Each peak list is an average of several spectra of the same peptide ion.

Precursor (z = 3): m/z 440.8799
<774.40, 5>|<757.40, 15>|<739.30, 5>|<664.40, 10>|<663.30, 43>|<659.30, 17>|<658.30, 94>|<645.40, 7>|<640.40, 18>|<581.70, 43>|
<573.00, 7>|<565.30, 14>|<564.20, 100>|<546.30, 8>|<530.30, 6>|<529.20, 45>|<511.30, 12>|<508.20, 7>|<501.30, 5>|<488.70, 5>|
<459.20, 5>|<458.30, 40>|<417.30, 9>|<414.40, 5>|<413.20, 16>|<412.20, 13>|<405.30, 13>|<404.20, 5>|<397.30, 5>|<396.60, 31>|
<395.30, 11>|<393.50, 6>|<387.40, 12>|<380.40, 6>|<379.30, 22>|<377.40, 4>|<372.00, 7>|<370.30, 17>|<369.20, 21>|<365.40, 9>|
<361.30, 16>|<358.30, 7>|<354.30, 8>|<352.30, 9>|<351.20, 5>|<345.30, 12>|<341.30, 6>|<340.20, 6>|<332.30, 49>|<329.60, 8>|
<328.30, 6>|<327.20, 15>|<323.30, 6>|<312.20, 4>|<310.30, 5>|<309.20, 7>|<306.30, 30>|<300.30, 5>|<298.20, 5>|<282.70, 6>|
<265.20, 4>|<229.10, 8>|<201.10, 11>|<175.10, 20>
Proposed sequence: ASWLAEVEEMR
Confidence: secure, 99%
Intensity explained: 62% | Backbone bonds with an ion: 8 of 10 | Species: Escherichia coli
Annotation: 175.10: y1, 265.20: b5²⁺, 327.20: b3-H2O, 332.30: y5²⁺, 379.30: b7²⁺, 396.60: y6²⁺, 458.30: b4, 459.20: b4+i, 488.70: y8²⁺, 508.20: b9²⁺, 511.30: b5-H2O, 529.20: b5, 530.30: b5+i, 546.30: y4-H2O, 564.20: y4, 565.30: y4+i, 581.70: y9²⁺, 658.30: b6, 659.30: b6+i, 663.30: y5, 664.40: y5+i, 757.40: b7

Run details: Sample origin: Escherichia coli. Fragmentation type: CID. Low-resolution MS/MS; allow 0.5 m/z on fragment masses.